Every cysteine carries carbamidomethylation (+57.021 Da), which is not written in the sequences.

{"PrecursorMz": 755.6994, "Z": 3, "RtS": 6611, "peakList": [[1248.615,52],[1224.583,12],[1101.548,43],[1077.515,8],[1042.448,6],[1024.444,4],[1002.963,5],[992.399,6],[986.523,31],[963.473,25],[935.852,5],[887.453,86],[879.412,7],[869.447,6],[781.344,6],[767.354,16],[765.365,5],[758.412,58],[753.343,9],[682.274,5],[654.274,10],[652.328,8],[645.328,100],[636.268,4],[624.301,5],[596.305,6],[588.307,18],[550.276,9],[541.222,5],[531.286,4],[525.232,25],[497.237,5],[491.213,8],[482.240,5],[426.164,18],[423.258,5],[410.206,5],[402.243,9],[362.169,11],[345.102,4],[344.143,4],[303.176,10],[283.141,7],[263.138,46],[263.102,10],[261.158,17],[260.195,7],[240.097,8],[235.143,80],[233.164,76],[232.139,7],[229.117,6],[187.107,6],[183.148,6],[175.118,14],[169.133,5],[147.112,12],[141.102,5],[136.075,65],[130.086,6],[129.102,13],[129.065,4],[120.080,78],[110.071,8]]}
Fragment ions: y1 at 147.112, y2 at 260.195, y3 at 423.258, y5 at 652.328, y6 at 767.354, y8 at 963.473, y8++ at 482.240, y9 at 1077.515, y10 at 1224.583, y17++ at 1002.963, b2 at 261.158, y1-H2O at 129.102, y1-NH3 at 130.086, y13-H2O++ at 765.365, a2 at 233.164, internal DND at 345.102, internal PVDND at 541.222, Imm-H at 110.071, Imm-F at 120.080, Imm-Y at 136.075
Best match: FIEQEASHVFNPVDNDYLK 99%
Mods: none | Calculated monoisotopic mass: 2264.0750 Da | Mass error: +0.6 ppm | Intensity explained: 33% | Bonds covered: 9 of 18 | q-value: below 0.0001 | Measured neutral mass: 2264.076 Da | Stretches of unproven order: F1-I2, E3-V9, P12-V13, N15-D16
Probable second peptide in the scan: VYFDVEIGGEVAGR (2+, m/z 755.88): y1 at 175.118, y2 at 232.139, b2 at 263.138, y3 at 303.176, y4 at 402.243, b3 at 410.206, b4 at 525.232, y5 at 531.286, y6 at 588.307, b5 at 624.301, y7 at 645.328, b6 at 753.343, y8 at 758.412, y9 at 887.453, y10 at 986.523, y11 at 1101.548, y12 at 1248.615

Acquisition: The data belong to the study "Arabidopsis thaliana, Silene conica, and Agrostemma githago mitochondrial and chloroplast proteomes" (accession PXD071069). Conditions of this sample: organism: Arabidopsis thaliana; strain: Col-0; material: purified chloroplasts from rosette leaves; time: about 9 weeks after sowing; medium: potting mix, short day (10 h light); extract: PreOmics iST lysis, S-trap tryptic digest. The peptides result from digestion with trypsin. Acquired on Q Exactive HF with HCD.